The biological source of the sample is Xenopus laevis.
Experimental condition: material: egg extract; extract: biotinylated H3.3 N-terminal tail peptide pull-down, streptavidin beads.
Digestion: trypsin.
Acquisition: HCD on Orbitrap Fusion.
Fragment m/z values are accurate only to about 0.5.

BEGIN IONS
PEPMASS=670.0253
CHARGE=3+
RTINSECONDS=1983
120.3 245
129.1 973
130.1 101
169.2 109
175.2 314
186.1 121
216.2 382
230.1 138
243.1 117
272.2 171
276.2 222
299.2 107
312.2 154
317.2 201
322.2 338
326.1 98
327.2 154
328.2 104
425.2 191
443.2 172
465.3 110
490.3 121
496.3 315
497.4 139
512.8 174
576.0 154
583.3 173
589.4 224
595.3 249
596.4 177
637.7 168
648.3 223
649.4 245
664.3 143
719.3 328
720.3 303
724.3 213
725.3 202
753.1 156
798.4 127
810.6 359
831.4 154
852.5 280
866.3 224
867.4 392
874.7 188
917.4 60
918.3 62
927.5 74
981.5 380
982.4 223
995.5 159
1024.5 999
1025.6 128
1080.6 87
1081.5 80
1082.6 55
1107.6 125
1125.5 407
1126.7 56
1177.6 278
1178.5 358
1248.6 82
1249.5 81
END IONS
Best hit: [Acetyl]-AFKDAGKAPVEQEVAIHR
Estimated confidence: 0.98
Lower-ranked matches: nothing close
Bond coverage: 14 of 17
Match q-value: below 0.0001
From protein: Small ribosomal subunit protein uS10 (rps20.S, Q6DJJ7)
Taxon: Xenopus laevis
Residues the ladder does not order: A1-F2, A5-K7
Fragment assignments: y1 175.2 | b2-H2O 243.1 | y2 312.2 | y3 425.2 | y4 496.3 | y4 M+1 497.4 | y16+++ 583.3 | y10++ 589.4 | y5 595.3 | precursor-H2O+++ 664.3 | y6 724.3 | y14++ 753.1 | y15++ 810.6 | b8 831.4 | y7 852.5 | y16++ 874.7 | b17++ 917.4 | y8 981.5 | y8 M+1 982.4 | y9 1080.6 | y10 1177.6 | y11 1248.6 | y11 M+1 1249.5